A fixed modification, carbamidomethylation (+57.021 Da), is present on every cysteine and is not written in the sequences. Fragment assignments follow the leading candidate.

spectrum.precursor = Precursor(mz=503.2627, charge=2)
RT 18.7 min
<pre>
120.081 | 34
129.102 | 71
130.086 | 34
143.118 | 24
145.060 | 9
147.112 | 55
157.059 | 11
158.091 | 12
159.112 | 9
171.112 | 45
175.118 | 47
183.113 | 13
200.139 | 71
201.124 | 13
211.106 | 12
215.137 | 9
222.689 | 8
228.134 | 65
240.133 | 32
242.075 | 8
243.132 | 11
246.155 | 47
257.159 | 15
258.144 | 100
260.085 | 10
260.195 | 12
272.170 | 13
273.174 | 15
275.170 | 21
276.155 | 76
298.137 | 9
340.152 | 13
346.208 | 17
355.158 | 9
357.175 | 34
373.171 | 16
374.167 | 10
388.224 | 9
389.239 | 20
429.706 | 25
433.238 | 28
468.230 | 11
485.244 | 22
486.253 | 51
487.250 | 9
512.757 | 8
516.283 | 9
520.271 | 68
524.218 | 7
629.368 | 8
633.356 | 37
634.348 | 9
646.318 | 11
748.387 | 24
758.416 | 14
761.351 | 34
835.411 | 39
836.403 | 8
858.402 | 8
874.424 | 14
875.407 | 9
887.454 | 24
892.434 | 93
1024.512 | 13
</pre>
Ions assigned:
- y1+, 147.112
- y2+, 275.170
- y3+, 346.208
- y4+, 433.238
- y5+, 520.271
- y6+, 633.356
- y7+, 748.387
- y8+, 835.411
- y9+, 892.434
- b2+, 171.112
- b3+, 258.144
- b4+, 373.171
- b5+, 486.253
- y1-H2O+, 129.102
- y1-NH3+, 130.086
- y2-H2O+, 257.159
- y9-H2O+, 874.424
- y9-NH3+, 875.407
- b3-H2O+, 240.133
- b4-H2O+, 355.158
- a2+, 143.118
- GS internal, 145.060
- LS-H2O internal, 183.113
- LS internal, 201.124
- GSD-H2O internal, 242.075
- GSD internal, 260.085
- SSAQ internal, 374.167
Potential peptides:
1. LGSDLSSAQK (high)
Modifications: none | Elemental formula: C41H72N12O17 | Theoretical neutral mass: 1004.5138 Da | Error: -3.0 ppm | Matched intensity: 53% | Bond coverage: 9 of 9 | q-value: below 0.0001 | Organism: Mus musculus | Observed mass: 1004.511 Da
Likely co-fragmented peptide: VSGNQHEELQNVR, charge 3, m/z 503.92; its peaks: y1+ 175.118, y5+ 629.368, y6+ 758.416, y7+ 887.454, y8+ 1024.512

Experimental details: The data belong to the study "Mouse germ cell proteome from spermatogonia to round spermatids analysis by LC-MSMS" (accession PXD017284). Material from Mus musculus was analysed. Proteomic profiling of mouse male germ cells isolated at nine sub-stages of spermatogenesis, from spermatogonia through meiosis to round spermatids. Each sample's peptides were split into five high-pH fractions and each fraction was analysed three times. Sample details: material: male germ cells; time: round spermatids; fraction: fraction 1. Digestion of the proteins employed trypsin. MS instrument: Q Exactive HF | fragmentation: HCD.